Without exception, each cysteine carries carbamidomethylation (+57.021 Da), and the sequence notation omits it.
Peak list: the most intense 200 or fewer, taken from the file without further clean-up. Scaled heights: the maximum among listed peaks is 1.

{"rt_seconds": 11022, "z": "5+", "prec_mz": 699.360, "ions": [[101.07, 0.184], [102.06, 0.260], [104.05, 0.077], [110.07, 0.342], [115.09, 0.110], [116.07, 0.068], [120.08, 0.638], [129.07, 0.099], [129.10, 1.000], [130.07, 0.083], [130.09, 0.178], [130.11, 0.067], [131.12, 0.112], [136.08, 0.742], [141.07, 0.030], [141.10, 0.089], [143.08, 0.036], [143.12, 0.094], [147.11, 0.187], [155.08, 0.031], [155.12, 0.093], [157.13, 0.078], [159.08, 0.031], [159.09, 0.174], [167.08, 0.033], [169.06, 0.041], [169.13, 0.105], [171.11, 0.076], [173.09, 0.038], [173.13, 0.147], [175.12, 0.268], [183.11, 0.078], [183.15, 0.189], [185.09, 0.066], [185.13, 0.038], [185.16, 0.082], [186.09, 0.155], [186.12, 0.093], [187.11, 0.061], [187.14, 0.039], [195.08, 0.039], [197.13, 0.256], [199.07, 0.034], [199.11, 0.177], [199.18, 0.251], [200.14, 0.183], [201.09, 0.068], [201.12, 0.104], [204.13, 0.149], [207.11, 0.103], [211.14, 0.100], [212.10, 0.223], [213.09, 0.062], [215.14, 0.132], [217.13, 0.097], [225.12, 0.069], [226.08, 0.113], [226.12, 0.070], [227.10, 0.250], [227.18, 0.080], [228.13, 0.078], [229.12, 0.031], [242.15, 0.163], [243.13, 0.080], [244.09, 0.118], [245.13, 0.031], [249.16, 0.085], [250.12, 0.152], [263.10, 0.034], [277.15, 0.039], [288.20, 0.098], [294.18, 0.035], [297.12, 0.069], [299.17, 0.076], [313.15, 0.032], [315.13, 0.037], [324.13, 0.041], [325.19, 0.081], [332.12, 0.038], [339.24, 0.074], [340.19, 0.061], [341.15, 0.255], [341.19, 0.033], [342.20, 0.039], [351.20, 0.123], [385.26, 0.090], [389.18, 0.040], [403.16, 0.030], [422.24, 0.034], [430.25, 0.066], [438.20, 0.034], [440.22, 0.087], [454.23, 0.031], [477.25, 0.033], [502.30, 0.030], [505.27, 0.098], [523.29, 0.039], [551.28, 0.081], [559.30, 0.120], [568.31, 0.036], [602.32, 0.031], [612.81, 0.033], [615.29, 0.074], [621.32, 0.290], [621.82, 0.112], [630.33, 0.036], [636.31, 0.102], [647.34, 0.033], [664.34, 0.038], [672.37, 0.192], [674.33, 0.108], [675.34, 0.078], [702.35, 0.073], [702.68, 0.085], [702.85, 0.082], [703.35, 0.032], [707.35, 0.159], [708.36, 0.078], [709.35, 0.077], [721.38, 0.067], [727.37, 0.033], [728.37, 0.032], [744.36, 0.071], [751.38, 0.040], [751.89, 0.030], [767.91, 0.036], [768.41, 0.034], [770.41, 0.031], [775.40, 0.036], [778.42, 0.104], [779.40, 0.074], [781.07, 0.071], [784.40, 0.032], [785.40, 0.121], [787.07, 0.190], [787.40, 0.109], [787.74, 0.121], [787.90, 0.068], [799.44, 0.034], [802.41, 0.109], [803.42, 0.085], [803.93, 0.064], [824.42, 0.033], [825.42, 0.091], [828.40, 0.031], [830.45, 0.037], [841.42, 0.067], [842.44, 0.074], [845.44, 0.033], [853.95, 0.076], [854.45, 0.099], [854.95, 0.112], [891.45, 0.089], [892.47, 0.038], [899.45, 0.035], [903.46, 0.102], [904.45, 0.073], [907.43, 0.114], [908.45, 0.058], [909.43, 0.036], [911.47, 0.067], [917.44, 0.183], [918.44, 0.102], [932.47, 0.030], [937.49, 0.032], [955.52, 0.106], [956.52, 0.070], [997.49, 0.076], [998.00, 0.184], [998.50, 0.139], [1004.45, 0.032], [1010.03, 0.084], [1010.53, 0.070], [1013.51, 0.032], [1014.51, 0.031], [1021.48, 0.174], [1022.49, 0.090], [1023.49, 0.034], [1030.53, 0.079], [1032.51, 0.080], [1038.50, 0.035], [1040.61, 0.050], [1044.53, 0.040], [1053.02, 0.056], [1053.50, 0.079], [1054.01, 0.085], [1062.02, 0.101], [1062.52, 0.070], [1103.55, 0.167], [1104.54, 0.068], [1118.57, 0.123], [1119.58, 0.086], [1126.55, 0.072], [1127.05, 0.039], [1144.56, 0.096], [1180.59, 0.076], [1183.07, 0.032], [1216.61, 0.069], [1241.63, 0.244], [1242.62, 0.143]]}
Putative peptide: NYKVMAAENIPENPLKYLYPNIDKDHAFGK
Estimated probability: 99%
Modifications: none
Protein match: Signal transducer and activator of transcription 1-alpha/beta (STAT1, P42224)
Species: Homo sapiens
Residues whose order the peaks leave open: N1-V4, A7-E8, P11-N13, P14-L18
What each peak is:
102.06	immonium E
104.05	immonium M
110.07	immonium H
120.08	immonium F
129.10	y1-H2O
130.09	y1-NH3
130.11	y1-H2O+i
136.08	immonium Y
147.11	y1
186.12	y2-H2O
187.11	y2-NH3
204.13	y2
250.12	a2
297.12	AEN-H2O internal
315.13	AEN internal
324.13	DHA internal
325.19	NIP internal
339.24	PLK internal
341.15	PEN internal
351.20	y3
389.18	b3-NH3
403.16	MAAE internal
422.24	y4
430.25	KVMA internal
438.20	PENP internal
440.22	YLY internal
454.23	b8²⁺
502.30	PLKY internal
505.27	b4
551.28	PENPL internal
559.30	y5
568.31	KYLY internal
612.81	y11-NH3²⁺
621.32	y11²⁺
621.82	y11²⁺+i
636.31	b5
674.33	y6
675.34	y6+i
702.85	y12²⁺
703.35	y12²⁺+i
707.35	b6
751.38	b19³⁺
784.40	y7-H2O
785.40	y7-NH3
787.07	y20³⁺
787.40	y20³⁺+i
787.74	y20³⁺+2i
802.41	y7
899.45	y8-H2O
907.43	b8
917.44	y8
918.44	y8+i
1004.45	b9-NH3
1010.03	y17²⁺
1010.53	y17²⁺+i
1013.51	y9-NH3
1014.51	y9-NH3+i
1021.48	b9
1022.49	b9+i
1023.49	b9+2i
1030.53	y9
1126.55	b19²⁺
1127.05	b19²⁺+i
1144.56	y10
1241.63	y11

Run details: Sample from Homo sapiens. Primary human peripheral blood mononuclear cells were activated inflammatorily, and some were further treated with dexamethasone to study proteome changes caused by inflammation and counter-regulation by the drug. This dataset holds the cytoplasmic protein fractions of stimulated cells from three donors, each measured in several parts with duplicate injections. Experimental condition: material: peripheral blood mononuclear cells; treatment: inflammatory stimulation; extract: cytoplasmic protein fraction; method: Q Exactive, shotgun LC-MS/MS. Digestion: trypsin. Fragmentation was carried out by HCD.